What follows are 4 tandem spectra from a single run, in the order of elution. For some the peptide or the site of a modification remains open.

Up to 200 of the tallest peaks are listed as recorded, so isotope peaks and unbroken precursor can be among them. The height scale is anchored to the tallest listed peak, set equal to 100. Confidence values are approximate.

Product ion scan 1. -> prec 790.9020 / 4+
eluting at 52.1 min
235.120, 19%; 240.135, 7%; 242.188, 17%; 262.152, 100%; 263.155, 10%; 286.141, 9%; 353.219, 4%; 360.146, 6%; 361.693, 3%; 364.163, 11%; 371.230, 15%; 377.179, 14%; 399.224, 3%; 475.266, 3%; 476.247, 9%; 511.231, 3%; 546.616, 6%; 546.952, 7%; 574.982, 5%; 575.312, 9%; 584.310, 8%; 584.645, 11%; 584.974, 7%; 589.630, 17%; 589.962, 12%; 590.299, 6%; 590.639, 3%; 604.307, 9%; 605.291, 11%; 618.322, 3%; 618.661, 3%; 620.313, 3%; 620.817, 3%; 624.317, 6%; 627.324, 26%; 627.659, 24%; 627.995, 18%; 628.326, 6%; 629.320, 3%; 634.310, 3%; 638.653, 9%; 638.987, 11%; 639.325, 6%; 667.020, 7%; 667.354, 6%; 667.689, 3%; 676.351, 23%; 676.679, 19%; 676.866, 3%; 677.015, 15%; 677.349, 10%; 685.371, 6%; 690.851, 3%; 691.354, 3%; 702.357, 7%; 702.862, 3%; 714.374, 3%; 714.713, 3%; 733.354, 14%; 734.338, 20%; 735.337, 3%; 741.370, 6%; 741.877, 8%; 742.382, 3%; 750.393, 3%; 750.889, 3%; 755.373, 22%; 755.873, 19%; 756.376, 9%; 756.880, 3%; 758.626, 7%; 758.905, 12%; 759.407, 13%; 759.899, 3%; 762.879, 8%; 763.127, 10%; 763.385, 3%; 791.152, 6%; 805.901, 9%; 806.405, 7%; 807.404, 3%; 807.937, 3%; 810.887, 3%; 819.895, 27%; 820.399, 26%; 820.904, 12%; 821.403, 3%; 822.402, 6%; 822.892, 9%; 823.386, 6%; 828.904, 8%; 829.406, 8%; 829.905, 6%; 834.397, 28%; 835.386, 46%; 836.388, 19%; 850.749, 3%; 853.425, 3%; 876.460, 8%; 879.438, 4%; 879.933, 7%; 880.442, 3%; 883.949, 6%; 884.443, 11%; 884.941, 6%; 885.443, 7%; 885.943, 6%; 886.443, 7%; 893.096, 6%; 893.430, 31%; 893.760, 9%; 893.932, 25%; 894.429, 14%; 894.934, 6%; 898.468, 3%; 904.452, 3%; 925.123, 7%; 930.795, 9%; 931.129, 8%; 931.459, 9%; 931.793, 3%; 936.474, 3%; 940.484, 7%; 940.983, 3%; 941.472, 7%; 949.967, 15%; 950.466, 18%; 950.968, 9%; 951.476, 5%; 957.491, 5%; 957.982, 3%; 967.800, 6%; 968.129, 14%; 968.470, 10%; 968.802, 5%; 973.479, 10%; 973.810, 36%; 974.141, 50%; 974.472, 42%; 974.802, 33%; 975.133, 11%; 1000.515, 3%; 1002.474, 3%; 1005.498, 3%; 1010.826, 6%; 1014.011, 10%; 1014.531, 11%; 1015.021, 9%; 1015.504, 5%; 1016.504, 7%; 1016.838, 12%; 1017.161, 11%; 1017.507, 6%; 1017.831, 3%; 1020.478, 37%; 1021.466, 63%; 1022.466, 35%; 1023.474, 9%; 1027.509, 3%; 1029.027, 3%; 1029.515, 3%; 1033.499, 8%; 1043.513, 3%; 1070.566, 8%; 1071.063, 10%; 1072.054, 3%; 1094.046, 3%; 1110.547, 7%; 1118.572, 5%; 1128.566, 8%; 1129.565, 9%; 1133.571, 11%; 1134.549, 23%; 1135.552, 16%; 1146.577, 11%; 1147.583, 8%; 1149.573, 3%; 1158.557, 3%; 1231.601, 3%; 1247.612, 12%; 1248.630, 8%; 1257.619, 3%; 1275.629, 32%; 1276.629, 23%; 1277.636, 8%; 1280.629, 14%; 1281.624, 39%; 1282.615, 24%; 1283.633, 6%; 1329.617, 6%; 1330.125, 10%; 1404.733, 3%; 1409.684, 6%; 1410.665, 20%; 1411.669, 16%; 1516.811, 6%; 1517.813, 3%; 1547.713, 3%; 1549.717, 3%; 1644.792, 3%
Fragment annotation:
262.152	y2
377.179	y3
476.247	y4
605.291	y5
734.338	y6
835.386	y7
1021.466	y8
511.231	y8 2+
1134.549	y9
1281.624	y10
1410.665	y11
1547.713	y12
1644.792	y13
822.892	y13 2+
893.096	y22 3+
930.795	y23 3+
973.810	y24 3+
1016.504	y25 3+
242.188	b2
371.230	b3
685.371	b12 2+
1516.811	b13
758.905	b13 2+
584.310	b15 3+
940.484	b16 2+
627.324	b16 3+
1014.011	b17 2+
676.351	b17 3+
1070.566	b18 2+
360.146	y3-NH3
1002.474	y16-H2O 2+
353.219	b3-H2O
676.866	b12-NH3 2+
750.393	b13-NH3 2+
1005.498	b17-NH3 2+
235.120	internal PH
364.163	internal PHE
624.317	internal PHEFL
263.155	y2 iso1
584.645	b15 3+ iso1
584.974	b15 3+ iso2
627.659	b16 3+ iso1
627.995	b16 3+ iso2
628.326	b16 3+ iso3
676.679	b17 3+ iso1
677.015	b17 3+ iso2
677.349	b17 3+ iso3
735.337	y6 iso1
750.889	b13-NH3 2+ iso1
759.407	b13 2+ iso1
823.386	y13 2+ iso1
836.388	y7 iso1
931.129	y23 3+ iso1
931.459	y23 3+ iso2
931.793	y23 3+ iso3
940.983	b16 2+ iso1
974.141	y24 3+ iso1
974.472	y24 3+ iso2
974.802	y24 3+ iso3
1016.838	y25 3+ iso1
1022.466	y8 iso1
1023.474	y8 iso2
1071.063	b18 2+ iso1
1135.552	y9 iso1
1411.669	y11 iso1
1517.813	b13 iso1
Call: IKELESSRPVETFPHEFLWTEEVN[+0.9840]SR (prob. 0.99)
Backbone bonds with an ion: 17 of 25 | Protein's organism: Dictyostelium discoideum

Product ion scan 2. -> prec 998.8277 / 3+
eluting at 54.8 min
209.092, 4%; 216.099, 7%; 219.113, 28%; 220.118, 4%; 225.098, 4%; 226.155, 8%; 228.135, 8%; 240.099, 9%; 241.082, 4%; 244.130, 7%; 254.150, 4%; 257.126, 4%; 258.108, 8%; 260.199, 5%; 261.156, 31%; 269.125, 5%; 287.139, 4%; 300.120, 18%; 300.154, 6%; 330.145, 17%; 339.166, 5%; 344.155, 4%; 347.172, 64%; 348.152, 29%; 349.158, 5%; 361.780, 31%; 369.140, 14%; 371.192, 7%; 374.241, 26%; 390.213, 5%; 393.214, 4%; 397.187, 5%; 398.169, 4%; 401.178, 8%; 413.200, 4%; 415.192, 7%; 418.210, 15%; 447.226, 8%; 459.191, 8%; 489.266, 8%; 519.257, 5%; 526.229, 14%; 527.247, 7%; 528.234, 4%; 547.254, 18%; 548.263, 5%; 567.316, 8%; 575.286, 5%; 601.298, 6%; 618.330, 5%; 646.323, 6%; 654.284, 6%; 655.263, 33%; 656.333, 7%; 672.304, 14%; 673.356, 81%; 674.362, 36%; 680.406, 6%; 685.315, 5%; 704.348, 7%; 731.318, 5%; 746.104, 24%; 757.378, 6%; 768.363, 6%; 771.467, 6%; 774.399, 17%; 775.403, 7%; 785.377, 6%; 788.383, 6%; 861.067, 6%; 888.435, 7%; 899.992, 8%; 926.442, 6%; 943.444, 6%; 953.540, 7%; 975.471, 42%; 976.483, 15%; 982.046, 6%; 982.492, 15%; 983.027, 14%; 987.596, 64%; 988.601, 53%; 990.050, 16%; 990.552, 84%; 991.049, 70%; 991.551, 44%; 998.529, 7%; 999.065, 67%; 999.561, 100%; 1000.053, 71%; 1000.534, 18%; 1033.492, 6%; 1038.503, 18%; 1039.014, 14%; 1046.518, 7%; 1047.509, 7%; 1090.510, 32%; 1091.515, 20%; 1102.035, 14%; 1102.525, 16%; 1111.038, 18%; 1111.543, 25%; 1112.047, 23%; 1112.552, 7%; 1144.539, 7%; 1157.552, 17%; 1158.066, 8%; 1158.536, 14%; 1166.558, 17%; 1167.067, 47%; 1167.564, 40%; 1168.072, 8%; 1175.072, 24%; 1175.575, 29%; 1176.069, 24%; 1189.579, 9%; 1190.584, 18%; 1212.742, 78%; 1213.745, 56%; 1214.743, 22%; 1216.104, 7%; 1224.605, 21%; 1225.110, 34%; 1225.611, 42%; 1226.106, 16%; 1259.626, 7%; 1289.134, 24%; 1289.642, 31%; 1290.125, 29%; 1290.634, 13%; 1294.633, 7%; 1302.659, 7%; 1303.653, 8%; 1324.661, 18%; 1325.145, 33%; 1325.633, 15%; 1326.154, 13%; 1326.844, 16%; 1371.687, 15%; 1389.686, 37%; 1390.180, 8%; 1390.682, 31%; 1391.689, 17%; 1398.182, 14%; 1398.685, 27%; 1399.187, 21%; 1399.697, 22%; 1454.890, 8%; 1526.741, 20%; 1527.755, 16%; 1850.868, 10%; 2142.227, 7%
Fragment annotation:
261.156	y2
374.241	y3
489.266	y4
673.356	y6
774.399	y7
888.435	y8
975.471	y9
1090.510	y10
1189.579	y11
1302.659	y12
1389.686	y13
1526.741	y14
1850.868	y17
982.492	y18 2+
1046.518	y19 2+
1175.072	y21 2+
1224.605	y22 2+
1289.134	y23 2+
1324.661	y24 2+
1398.182	y25 2+
347.172	b3
418.210	b4
547.254	b5
646.323	b6
1111.038	b20 2+
244.130	y2-NH3
656.333	y6-NH3
757.378	y7-NH3
1371.687	y13-H2O
1166.558	y21-NH3 2+
1216.104	y22-NH3 2+
330.145	b3-NH3
401.178	b4-NH3
1102.035	b20-H2O 2+
390.213	a4
519.257	a5
618.330	a6
300.120	internal PSD
300.154	internal AEV
339.166	internal QLN[-17.0265]
371.192	internal EQL
447.226	internal FAEV
527.247	internal PSDLN
674.362	y6 iso1
775.403	y7 iso1
976.483	y9 iso1
1091.515	y10 iso1
1111.543	b20 2+ iso1
1112.047	b20 2+ iso2
1112.552	b20 2+ iso3
1175.575	y21 2+ iso1
1176.069	y21 2+ iso2
1225.110	y22 2+ iso1
1225.611	y22 2+ iso2
1226.106	y22 2+ iso3
1289.642	y23 2+ iso1
1303.653	y12 iso1
1390.682	y13 iso1
1391.689	y13 iso2
1398.685	y25 2+ iso1
1399.187	y25 2+ iso2
1399.697	y25 2+ iso3
1527.755	y14 iso1
Call: AQFAEVQEQLN[-17.0265]QVHSLVDSNTPSDLNK (prob. 0.65); else AQFAEVQEQLNQ[-17.0265]VHSLVDSNTPSDLNK (prob. 0.05)

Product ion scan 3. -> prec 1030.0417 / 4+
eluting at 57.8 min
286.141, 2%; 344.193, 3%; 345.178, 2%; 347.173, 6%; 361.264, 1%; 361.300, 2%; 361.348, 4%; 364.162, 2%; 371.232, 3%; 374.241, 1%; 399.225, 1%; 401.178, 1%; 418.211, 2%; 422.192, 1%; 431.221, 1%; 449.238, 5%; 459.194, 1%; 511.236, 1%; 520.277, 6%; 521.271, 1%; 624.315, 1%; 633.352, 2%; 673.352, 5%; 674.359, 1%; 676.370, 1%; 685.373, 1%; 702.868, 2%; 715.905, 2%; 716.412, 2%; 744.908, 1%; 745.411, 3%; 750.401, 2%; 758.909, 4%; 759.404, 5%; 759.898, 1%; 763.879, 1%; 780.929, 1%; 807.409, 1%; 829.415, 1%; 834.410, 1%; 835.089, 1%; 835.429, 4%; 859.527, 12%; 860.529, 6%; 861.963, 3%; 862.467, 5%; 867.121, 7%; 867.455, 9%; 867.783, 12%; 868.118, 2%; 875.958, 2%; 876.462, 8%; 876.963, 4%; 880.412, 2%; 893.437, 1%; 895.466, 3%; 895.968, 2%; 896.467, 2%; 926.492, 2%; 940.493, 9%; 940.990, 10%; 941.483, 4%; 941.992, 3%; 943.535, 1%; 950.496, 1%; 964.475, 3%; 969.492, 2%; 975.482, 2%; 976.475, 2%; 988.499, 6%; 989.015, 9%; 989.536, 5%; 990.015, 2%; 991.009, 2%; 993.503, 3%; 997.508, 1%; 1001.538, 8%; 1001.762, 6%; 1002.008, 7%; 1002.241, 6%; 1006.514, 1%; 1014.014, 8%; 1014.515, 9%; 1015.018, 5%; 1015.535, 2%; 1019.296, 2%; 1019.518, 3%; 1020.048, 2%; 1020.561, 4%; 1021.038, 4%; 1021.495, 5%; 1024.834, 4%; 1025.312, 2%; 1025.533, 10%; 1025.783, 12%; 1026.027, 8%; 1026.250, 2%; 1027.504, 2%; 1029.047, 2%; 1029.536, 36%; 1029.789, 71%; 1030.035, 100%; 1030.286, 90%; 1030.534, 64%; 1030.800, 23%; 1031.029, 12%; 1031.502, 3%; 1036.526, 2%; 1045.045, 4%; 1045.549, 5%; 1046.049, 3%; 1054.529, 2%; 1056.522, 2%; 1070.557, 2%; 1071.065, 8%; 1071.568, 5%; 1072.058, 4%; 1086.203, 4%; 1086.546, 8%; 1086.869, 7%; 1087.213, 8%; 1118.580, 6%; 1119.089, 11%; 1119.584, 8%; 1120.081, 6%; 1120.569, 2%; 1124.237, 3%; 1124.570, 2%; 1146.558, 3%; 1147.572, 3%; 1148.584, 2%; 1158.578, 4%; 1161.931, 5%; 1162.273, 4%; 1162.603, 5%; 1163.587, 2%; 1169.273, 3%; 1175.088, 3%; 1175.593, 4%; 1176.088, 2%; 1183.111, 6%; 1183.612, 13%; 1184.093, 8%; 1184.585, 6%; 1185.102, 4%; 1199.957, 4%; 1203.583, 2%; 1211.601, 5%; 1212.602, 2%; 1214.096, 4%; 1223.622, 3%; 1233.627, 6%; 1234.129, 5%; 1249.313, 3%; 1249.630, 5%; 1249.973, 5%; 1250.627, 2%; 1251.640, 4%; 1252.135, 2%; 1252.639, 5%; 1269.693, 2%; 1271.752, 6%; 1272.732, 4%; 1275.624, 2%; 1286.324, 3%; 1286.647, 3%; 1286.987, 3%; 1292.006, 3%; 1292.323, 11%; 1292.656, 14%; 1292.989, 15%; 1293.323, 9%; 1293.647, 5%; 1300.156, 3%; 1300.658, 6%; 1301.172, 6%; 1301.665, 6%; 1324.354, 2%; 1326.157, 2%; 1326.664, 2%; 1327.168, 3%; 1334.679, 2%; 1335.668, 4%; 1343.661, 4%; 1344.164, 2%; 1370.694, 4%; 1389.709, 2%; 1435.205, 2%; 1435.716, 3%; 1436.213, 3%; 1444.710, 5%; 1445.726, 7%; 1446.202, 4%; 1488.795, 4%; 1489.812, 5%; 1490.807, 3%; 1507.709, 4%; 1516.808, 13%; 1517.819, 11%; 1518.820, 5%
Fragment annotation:
449.238	y4
520.277	y5
633.352	y6
859.527	y8
715.905	y13 2+
895.466	y16 2+
988.499	y17 2+
1045.045	y18 2+
1118.580	y19 2+
1183.111	y20 2+
1251.640	y21 2+
1300.156	y22 2+
867.121	y22 3+
1292.006	y33 3+
1334.679	y34 3+
371.232	b3
943.535	b8
685.373	b12 2+
1516.808	b13
758.909	b13 2+
875.958	b15 2+
940.493	b16 2+
1014.014	b17 2+
1070.557	b18 2+
1163.587	b19 2+
1086.203	b27 3+
344.193	y3-H2O
345.178	y3-NH3
431.221	y4-H2O
1036.526	y18-NH3 2+
926.492	b8-NH3
676.370	b12-H2O 2+
750.401	b13-NH3 2+
1029.536	prec 4+
364.162	internal PHE
511.236	internal FPHE
624.315	internal PHEFL
716.412	y13 2+ iso1
759.404	b13 2+ iso1
860.529	y8 iso1
867.455	y22 3+ iso1
867.783	y22 3+ iso2
868.118	y22 3+ iso3
876.462	b15 2+ iso1
876.963	b15 2+ iso2
895.968	y16 2+ iso1
896.467	y16 2+ iso2
940.990	b16 2+ iso1
941.483	b16 2+ iso2
941.992	b16 2+ iso3
1014.515	b17 2+ iso1
1015.018	b17 2+ iso2
1029.789	prec 4+ iso1
1030.035	prec 4+ iso2
1030.286	prec 4+ iso3
1045.549	y18 2+ iso1
1046.049	y18 2+ iso2
1071.065	b18 2+ iso1
1071.568	b18 2+ iso2
1086.546	b27 3+ iso1
1119.089	y19 2+ iso1
1119.584	y19 2+ iso2
1120.081	y19 2+ iso3
1183.612	y20 2+ iso1
1252.135	y21 2+ iso1
1252.639	y21 2+ iso2
1300.658	y22 2+ iso1
1517.819	b13 iso1
1518.820	b13 iso2
Call: IKELESSRPVETFPHEFLWTEEVNSRDLLIASQSK picked at isotope +2 (prob. 0.90)
Backbone bonds with an ion: 17 of 34 | Protein's organism: Dictyostelium discoideum

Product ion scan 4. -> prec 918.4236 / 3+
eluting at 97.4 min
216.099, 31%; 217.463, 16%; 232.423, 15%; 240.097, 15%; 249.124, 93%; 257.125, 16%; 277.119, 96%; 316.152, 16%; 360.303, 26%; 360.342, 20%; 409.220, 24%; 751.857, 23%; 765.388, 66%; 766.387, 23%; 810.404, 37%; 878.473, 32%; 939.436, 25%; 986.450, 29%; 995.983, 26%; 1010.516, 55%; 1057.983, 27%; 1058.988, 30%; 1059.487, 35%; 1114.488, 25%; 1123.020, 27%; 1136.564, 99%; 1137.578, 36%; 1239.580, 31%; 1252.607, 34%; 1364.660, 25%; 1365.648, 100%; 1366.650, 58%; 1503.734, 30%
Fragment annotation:
409.220	y3
765.388	y6
878.473	y7
1136.564	y10
1365.648	y12
751.857	y13 2+
939.436	y16 2+
277.119	b2
1058.988	y18-NH3 2+
1123.020	y19-NH3 2+
249.124	a2
216.099	internal SQ
257.125	internal QQ
766.387	y6 iso1
1059.487	y18-NH3 2+ iso1
1366.650	y12 iso1
Call: FESQQQQNNFHNN[+0.9840]GSNINLESFR (prob. 0.80); else FESQQQQNNFHN[+0.9840]NGSNINLESFR (prob. 0.05)
Protein's organism: Dictyostelium discoideum

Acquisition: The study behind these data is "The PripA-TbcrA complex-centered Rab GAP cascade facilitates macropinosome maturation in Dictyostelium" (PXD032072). Sample: Dictyostelium discoideum. The study identifies the PripA-TbcrA complex acting as a Rab GAP cascade during macropinosome maturation in Dictyostelium. Proteins bound to PripA-GFP were pulled down with anti-GFP beads, separated by SDS-PAGE, and each lane was cut into three slices for LC-MS/MS. Cleaved with trypsin. Acquisition: HCD on Q Exactive.